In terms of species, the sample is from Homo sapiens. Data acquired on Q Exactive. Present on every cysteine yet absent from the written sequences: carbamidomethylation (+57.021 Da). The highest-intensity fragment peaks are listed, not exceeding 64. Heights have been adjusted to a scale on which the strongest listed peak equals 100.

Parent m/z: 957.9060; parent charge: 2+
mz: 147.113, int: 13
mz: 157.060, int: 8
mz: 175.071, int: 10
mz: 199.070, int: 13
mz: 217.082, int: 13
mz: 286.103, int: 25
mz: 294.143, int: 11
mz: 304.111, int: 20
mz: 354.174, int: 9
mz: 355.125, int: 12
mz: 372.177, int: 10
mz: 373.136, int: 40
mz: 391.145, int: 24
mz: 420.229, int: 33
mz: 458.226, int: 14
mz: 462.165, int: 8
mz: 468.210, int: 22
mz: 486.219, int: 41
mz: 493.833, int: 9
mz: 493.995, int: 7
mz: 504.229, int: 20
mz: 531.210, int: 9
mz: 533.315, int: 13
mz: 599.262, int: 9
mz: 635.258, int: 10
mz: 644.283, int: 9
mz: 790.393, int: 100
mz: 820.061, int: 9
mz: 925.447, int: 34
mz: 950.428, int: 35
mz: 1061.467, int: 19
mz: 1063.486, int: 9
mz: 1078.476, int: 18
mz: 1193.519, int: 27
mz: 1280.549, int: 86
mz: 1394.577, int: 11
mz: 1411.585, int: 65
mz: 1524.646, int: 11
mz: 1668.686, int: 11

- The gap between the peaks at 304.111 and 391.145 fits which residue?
  Observed 87.034, residue mass 87.032, matched to serine (S).

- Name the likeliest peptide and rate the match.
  {"SSESLMSDQCPCLCIK": "confident"}

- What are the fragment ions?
  147.113: y1 +K; 420.229: y3 +CI; 533.315: y4 +L; 790.393: y6 +PC; 950.428: y7 +C; 1078.476: y8 +Q; 1193.519: y9 +D; 1280.549: y10 +S; 1411.585: y11 +M; 1524.646: y12 +L; 175.071: b2 +SS; 304.111: b3 +E; 391.145: b4 +S; 504.229: b5 +L; 635.258: b6 +M; 1061.467: y8-NH3; 1394.577: y11-NH3; 157.060: b2-H2O; 286.103: b3-H2O; 373.136: b4-H2O; 486.219: b5-H2O; 199.070: SE-H2O internal; 217.082: SE internal; 462.165: MSDQ internal; 531.210: CPCL internal; 644.283: PCLCI internal

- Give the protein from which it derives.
  Protein MMS22-like (MMS22L, Q6ZRQ5), residues 279 to 294.